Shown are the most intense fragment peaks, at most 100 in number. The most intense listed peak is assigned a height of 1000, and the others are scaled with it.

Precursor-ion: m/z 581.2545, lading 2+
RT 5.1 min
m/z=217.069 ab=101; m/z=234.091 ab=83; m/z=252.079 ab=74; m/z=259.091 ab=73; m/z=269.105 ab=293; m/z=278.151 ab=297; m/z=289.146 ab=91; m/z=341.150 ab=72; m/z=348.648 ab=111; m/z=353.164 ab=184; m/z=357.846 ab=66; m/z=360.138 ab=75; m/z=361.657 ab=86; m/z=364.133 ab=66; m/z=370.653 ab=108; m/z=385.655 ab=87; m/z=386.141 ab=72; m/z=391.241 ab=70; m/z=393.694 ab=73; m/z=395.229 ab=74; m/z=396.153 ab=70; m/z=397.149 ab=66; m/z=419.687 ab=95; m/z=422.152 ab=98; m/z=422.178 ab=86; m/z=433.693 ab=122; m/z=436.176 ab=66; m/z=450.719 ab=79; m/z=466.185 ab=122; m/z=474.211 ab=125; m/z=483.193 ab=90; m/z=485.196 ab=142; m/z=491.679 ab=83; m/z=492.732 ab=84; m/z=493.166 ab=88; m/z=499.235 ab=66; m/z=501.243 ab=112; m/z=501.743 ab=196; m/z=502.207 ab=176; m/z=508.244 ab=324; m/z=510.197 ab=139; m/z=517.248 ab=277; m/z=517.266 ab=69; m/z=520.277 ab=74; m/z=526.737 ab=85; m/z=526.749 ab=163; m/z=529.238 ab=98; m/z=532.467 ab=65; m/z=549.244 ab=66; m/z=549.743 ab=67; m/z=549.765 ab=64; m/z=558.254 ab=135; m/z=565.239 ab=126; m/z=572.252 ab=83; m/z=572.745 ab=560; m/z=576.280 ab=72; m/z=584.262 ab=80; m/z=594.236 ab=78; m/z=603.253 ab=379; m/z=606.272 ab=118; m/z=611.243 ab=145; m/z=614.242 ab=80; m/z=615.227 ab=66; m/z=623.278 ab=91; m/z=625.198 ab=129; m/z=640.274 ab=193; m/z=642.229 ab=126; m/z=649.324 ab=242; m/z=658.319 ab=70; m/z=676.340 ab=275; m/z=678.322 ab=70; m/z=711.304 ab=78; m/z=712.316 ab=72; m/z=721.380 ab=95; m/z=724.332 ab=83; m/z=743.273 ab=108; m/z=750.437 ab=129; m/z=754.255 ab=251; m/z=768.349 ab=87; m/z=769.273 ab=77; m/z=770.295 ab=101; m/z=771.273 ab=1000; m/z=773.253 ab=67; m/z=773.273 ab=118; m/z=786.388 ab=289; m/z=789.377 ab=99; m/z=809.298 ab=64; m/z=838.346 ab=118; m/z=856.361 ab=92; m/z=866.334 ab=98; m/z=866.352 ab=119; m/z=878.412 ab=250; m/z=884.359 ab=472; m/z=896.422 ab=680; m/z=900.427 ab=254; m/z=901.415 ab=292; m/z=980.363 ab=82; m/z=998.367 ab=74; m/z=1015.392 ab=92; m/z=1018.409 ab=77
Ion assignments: [(278.151, "y2 +MK"), (391.241, "y3 +L"), (520.277, "y4 +E"), (649.324, "y5 +E"), (786.388, "y6 +H"), (393.694, "y6^2"), (900.427, "y7 +N"), (450.719, "y7^2"), (501.243, "y8^2 +T"), (642.229, "b5"), (771.273, "b6 +E"), (386.141, "b6^2"), (884.359, "b7 +L"), (1015.392, "b8 +M"), (492.732, "y8-NH3^2"), (625.198, "b5-NH3"), (754.255, "b6-NH3"), (866.352, "b7-H2O"), (998.367, "b8-NH3"), (234.091, "a2"), (856.361, "a7"), (572.252, "parent-H2O^2"), (572.745, "parent-NH3^2"), (396.153, "int. HEE"), (510.197, "int. NHEE")]
Proposed peptide: C(+57.02)TNHEELMK (prob. 99%)
PTMs: carbamidomethylation on C1
Elemental formula: C46H76N14O17S2
Calculated monoisotopic mass: 1160.4954 Da
Intensity explained: 35%
Backbone bonds with an ion: 8 of 8
Measured neutral mass: 1160.494 Da
Residues the ladder does not order: none

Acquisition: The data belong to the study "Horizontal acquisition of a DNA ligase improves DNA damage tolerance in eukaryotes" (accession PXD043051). The sample comes from Adineta vaga. Recorded for this sample: material: whole animal soluble protein extract. The protease here was trypsin. Acquisition instrument: timsTOF Pro.